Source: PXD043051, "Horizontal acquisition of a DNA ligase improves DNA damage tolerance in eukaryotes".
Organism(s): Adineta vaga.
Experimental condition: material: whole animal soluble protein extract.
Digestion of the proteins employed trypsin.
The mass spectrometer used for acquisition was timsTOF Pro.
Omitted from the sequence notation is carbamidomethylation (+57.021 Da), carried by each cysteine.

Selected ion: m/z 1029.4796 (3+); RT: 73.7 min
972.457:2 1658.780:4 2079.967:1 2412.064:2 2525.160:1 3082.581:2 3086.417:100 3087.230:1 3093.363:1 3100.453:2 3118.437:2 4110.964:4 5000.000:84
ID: FWEVISDEHGIDPTGAYHGDSDLQLER
Estimated confidence: tentative, 60%
Lower-ranked matches: n/a
Matched peaks: 3086.417 precursor, 1658.780 y15, 2412.064 y22, 972.457 y18^2+, 2525.160 y23